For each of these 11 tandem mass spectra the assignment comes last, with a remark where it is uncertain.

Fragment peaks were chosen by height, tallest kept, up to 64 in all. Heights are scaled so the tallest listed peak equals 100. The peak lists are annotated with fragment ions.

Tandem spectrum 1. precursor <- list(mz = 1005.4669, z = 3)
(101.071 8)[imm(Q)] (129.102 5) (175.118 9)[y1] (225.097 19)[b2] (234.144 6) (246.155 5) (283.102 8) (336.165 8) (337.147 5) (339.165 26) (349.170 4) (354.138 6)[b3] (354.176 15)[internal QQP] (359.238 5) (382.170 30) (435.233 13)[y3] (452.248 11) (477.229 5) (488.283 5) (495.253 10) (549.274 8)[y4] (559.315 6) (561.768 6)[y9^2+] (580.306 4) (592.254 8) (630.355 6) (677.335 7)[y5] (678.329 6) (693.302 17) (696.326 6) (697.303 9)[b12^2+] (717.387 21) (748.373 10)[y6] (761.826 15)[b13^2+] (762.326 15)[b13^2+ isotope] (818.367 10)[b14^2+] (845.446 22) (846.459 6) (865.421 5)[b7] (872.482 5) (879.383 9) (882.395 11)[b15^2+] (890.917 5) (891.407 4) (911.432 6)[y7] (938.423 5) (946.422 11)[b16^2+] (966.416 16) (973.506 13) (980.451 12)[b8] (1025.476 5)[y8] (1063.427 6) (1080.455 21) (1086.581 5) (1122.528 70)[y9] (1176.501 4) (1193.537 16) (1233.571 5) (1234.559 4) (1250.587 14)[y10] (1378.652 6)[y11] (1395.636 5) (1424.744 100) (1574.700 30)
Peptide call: SHENQLRDPNSDELQQPNYAQNPYR picked at isotope +1
Estimated probability: 90%
Alternatives: n/a
Monoisotopic mass: 3012.3710 Da | Share of listed intensity explained: 37% | Cleavages seen: 16 of 24 | Protein's organism: Vibrio cholerae

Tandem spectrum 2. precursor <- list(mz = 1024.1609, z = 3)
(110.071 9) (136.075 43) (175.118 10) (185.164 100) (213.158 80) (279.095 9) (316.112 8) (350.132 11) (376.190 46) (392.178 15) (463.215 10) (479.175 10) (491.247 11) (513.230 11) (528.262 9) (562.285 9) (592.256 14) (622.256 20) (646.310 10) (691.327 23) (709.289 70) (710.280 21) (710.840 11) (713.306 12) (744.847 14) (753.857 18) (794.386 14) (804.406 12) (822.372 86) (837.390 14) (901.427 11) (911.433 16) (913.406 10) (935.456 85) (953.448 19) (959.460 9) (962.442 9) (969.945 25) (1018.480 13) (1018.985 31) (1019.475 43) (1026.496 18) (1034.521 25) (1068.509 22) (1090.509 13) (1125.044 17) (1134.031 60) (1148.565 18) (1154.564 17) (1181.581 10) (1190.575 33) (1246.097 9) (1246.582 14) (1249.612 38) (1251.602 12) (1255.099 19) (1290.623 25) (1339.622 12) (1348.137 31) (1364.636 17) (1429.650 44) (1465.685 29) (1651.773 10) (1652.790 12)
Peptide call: unidentified

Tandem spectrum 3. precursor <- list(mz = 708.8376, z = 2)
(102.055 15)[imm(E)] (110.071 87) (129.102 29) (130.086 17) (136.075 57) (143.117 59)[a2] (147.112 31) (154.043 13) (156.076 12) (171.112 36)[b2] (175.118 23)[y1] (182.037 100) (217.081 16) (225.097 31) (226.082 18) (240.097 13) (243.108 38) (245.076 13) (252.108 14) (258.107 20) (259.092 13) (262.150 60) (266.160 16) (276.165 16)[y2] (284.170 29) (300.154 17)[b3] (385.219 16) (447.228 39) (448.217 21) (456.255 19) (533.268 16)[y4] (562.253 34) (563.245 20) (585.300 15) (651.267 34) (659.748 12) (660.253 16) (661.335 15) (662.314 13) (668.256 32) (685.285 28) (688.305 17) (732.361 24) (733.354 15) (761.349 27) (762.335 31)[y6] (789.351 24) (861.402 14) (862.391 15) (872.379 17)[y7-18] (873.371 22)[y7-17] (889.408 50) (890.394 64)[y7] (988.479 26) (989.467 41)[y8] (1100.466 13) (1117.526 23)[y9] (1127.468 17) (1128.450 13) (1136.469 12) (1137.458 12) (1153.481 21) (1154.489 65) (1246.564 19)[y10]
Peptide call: GIEQVQNN(+0.98)QETR
Estimated probability: 70%
Alternatives: GIEQVQN(+0.98)NQETR (confidence 20%); GIEQVQ(+0.98)NNQETR (confidence 5%)
Positional isomers that this scan does not fully resolve.
Protein's organism: Vibrio cholerae

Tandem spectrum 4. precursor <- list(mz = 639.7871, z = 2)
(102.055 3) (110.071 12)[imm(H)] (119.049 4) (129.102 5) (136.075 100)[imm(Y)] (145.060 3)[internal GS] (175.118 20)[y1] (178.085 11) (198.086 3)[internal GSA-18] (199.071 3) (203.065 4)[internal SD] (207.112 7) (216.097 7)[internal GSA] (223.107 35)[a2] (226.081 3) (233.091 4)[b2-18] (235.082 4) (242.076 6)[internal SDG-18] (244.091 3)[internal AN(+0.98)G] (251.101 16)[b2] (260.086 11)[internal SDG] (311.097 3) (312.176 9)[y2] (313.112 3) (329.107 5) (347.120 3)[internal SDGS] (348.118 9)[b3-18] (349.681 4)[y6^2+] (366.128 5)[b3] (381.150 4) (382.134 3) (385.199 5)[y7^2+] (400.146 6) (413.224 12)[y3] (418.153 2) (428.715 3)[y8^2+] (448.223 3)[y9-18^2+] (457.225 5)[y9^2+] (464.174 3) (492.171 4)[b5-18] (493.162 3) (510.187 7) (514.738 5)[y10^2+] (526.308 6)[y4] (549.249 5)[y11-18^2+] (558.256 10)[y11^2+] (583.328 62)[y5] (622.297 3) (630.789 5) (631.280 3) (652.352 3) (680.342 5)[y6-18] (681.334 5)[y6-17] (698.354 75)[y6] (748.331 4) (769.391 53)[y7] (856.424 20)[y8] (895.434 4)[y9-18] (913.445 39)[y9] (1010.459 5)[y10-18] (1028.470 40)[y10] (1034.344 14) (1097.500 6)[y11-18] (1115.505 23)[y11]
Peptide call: YSDGSAN(+0.98)GLTHR
Estimated probability: 99%
Alternatives: n/a
Monoisotopic mass: 1277.5636 Da | Share of listed intensity explained: 86% | Cleavages seen: 11 of 11 | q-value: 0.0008 | Protein's organism: Vibrio cholerae

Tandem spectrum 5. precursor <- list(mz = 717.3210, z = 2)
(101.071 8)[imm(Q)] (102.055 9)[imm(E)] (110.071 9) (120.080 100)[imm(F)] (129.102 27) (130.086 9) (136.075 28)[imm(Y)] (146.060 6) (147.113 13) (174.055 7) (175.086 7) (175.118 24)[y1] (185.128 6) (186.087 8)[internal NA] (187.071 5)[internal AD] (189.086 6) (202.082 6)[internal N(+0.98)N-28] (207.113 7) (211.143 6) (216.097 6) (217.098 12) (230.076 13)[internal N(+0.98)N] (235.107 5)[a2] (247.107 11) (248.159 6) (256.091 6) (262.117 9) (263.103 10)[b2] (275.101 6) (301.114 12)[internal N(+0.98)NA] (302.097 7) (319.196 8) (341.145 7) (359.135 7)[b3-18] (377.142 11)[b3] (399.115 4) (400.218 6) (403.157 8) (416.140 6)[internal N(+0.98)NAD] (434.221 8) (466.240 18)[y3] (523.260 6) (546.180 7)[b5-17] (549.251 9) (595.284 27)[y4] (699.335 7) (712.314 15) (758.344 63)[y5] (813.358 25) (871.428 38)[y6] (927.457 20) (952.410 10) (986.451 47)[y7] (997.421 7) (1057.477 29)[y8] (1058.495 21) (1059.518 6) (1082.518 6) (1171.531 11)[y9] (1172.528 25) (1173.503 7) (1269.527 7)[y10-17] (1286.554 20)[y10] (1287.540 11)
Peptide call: FN(+0.98)NADLYEYQR
Estimated probability: 65%
Alternatives: FNN(+0.98)ADLYEYQR (confidence 35%)
Positional isomers that this scan does not fully resolve.
Protein's organism: Vibrio cholerae

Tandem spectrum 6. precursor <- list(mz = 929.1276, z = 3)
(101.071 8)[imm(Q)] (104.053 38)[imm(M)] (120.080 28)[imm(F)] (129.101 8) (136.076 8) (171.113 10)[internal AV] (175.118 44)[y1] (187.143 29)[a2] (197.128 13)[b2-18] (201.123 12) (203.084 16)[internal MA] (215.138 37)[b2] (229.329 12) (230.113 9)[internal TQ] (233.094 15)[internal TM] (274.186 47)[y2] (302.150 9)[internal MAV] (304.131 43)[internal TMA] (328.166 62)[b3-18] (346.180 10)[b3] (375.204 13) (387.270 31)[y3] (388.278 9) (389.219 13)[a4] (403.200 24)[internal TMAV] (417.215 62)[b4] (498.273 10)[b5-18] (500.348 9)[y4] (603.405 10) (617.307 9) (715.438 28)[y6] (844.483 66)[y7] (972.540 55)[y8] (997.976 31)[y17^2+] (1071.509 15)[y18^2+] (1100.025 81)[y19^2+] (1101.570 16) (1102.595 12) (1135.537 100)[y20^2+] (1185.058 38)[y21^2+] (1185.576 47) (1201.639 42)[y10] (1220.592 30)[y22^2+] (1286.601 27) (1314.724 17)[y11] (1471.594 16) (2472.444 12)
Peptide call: ITMAVAGFGDEEIDITQQENTLIVR and a sodium ion in place of a proton (+21.982 Da), position not fixed by the fragments
Estimated probability: 90%
Alternatives: n/a
Protein's organism: Vibrio cholerae

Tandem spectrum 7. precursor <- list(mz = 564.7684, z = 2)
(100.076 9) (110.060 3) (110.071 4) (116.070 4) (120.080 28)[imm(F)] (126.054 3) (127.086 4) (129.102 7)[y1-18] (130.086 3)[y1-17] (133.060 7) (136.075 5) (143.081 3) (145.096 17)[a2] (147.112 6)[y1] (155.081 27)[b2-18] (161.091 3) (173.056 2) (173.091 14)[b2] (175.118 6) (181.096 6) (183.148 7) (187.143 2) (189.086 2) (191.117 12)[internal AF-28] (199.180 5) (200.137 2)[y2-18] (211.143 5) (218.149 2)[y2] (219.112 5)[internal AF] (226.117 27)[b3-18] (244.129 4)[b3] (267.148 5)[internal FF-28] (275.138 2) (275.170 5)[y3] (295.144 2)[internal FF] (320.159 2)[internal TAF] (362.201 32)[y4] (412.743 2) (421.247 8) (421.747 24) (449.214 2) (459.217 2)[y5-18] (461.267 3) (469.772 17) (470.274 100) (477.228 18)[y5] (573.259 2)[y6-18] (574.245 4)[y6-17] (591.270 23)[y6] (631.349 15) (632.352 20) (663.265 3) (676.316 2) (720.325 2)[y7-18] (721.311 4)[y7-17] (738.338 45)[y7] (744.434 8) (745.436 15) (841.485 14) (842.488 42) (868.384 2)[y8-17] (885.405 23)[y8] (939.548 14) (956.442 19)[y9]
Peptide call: ATAFFNN(+0.98)SGAK
Estimated probability: 98%
Alternatives: n/a
Monoisotopic mass: 1127.5247 Da | Share of listed intensity explained: 48% | Cleavages seen: 9 of 10 | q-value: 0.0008 | Protein's organism: Vibrio cholerae

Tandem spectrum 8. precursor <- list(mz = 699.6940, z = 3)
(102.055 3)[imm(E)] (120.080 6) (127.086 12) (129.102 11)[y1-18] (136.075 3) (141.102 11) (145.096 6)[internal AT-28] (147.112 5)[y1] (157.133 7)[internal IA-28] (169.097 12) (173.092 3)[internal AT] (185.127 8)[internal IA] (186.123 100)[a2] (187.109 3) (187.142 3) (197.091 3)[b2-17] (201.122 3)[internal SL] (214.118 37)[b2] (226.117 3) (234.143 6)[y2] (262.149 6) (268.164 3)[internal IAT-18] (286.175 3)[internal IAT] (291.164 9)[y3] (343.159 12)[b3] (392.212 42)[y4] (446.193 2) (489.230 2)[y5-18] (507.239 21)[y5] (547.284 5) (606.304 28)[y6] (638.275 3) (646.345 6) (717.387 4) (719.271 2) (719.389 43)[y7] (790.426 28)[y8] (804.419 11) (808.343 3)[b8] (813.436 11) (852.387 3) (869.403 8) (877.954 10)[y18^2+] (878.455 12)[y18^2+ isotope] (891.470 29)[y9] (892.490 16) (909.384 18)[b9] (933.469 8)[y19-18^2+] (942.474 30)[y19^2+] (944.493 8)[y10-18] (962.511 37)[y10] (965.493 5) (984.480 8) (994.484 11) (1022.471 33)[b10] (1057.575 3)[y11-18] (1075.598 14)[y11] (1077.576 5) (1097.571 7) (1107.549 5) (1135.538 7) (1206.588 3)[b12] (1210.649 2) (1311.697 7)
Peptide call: NVEEGGSLTIIATALVDTGSK plus a sodium ion in place of a proton (+21.982 Da), site not determined
Estimated probability: 90%
Alternatives: n/a
Protein's organism: Vibrio cholerae

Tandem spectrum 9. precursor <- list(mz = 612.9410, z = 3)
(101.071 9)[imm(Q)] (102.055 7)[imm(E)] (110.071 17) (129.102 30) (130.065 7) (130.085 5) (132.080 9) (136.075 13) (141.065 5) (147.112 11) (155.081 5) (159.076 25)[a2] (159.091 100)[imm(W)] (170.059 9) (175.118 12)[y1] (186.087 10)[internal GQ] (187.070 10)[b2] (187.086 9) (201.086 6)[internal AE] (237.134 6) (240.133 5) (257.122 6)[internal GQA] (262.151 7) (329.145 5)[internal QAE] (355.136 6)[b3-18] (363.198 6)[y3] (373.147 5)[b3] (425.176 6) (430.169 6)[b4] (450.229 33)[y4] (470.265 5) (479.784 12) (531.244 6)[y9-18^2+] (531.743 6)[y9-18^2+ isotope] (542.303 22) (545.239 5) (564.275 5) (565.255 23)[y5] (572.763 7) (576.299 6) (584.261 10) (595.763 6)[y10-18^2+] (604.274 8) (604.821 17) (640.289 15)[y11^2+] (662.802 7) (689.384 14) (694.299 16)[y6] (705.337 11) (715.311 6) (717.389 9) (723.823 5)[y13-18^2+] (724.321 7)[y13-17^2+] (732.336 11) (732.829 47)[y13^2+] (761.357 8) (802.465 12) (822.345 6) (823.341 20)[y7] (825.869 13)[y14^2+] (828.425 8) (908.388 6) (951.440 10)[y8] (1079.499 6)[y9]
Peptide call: DAWGQAEQKEEN(+0.98)SSTR
Estimated probability: 98%
Alternatives: n/a
Monoisotopic mass: 1835.7922 Da | Share of listed intensity explained: 56% | Cleavages seen: 12 of 15 | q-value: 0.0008 | Protein's organism: Vibrio cholerae

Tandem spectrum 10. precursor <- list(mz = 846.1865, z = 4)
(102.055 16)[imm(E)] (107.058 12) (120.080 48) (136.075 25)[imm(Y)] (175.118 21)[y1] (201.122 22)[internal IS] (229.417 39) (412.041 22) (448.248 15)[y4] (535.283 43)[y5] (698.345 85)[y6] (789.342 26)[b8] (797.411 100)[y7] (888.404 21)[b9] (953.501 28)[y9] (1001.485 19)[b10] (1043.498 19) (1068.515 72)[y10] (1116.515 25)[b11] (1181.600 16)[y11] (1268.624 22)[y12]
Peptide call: VSEPTGSMVIDIGGGTTEVAVISLN(+0.98)GVVYSSSVR
Estimated probability: 90%
Alternatives: n/a
Monoisotopic mass: 3380.7021 Da | Share of listed intensity explained: 80% | Cleavages seen: 13 of 33 | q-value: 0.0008 | Protein's organism: Vibrio cholerae

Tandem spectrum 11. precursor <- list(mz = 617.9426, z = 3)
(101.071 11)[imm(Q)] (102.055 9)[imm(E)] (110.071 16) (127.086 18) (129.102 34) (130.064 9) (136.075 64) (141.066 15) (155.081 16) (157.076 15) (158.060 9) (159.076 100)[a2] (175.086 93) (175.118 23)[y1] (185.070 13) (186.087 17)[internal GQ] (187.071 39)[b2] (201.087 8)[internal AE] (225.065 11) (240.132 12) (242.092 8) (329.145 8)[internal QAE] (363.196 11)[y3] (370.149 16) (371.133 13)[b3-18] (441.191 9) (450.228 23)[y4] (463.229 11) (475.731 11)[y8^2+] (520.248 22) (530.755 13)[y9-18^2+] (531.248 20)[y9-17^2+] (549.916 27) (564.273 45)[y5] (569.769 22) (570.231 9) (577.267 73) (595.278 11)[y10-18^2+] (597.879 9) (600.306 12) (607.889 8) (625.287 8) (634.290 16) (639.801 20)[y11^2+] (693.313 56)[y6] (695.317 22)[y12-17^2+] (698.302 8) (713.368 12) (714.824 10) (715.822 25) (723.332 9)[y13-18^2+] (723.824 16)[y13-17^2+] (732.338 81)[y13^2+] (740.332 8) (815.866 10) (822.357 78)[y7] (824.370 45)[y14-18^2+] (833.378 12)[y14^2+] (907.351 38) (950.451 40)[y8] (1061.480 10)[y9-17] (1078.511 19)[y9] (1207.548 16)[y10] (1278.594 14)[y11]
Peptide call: DAW(+15.99)GQAEQKEENSSTR
Estimated probability: 75%
Alternatives: n/a

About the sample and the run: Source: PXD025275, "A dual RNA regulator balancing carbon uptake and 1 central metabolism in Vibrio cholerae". Organism: Vibrio cholerae O1 biovar El Tor str. N16961. Experimental condition: material: cell lysate immunoprecipitate; genotype: wild type with SPA-tagged vcdP over-expression plasmid; treatment: anti-FLAG pull-down; medium: LB; time: mid-log phase. Digest: trypsin. Setup: Q Exactive Plus, HCD.